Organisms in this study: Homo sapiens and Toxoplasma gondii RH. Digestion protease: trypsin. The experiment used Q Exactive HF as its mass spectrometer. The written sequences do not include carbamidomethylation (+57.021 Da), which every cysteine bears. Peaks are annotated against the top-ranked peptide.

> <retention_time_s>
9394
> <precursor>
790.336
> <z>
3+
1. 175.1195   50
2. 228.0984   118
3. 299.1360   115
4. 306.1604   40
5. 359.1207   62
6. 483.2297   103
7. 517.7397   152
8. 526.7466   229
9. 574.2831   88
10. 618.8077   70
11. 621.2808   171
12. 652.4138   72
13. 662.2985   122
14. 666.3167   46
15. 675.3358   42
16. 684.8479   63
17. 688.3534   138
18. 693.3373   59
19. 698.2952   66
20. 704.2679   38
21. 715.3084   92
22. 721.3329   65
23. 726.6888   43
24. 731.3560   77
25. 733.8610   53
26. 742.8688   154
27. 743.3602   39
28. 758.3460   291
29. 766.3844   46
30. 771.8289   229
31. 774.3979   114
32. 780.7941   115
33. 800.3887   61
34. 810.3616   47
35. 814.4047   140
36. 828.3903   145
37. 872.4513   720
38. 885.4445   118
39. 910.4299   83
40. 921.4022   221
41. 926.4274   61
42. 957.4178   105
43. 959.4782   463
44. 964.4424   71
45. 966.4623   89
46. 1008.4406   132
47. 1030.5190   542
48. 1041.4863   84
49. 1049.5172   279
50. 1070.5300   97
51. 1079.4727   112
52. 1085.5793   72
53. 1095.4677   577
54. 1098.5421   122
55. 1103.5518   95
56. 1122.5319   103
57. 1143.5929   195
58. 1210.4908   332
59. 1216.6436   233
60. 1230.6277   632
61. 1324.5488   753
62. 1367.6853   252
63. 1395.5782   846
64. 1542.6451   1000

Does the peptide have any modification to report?
Yes. Modification list: acetylation on the N-terminus.

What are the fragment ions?
175.12  y1
306.16  y2
621.28  y4
758.35  y5
921.40  y6
1008.44  y7
1095.47  y8
1210.49  y9
1324.55  y10
1395.58  y11
698.30  y11^2
1542.65  y12
771.83  y12^2
228.10  b2
299.14  b3
359.12  internal-DEN

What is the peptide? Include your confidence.
1. [Acetyl]-ANAADENVFANDSSYHWEMR - 0.99